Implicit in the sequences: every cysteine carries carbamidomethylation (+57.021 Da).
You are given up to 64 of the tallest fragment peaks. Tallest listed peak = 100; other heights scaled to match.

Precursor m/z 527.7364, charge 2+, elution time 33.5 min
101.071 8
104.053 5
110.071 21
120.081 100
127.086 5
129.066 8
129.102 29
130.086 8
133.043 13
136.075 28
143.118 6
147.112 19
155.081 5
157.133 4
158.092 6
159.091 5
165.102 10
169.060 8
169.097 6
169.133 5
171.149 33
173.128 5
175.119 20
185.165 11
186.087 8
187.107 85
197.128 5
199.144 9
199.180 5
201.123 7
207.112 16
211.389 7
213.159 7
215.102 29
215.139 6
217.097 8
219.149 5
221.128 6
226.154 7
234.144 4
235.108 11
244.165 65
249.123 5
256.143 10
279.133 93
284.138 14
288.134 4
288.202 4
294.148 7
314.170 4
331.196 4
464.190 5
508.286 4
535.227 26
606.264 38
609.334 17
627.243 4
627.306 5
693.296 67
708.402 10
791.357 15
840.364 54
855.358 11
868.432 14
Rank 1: DVFSAACER [99%]
Modifications: only the fixed ones; Molecular formula: C43H67N13O16S; Theoretical neutral mass: 1053.4549 Da; Precursor error: +3.1 ppm; Bonds covered: 6 of 8; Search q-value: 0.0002; Protein match: Proteasome subunit beta (LOC116289169, A0A6P8H9Q8)
Interpreted peaks: 175.119 y(1) +R | 464.190 y(3) +CE | 535.227 y(4) +A | 606.264 y(5) +A | 693.296 y(6) +S | 840.364 y(7) +F | 215.102 b(2) +DV | 158.092 y(1)-NH3 | 187.107 a(2) | 207.112 internal-FS-CO | 217.097 internal-FS-H2O | 235.108 internal-FS | 120.081 imm F | 133.043 imm C(cam)

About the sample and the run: Organism(s): Actinia fragacea. Sample details: material: nematocysts; extract: SDT buffer protein extract, trypsin digest. The protease here was trypsin. The instrument used was Q Exactive HF.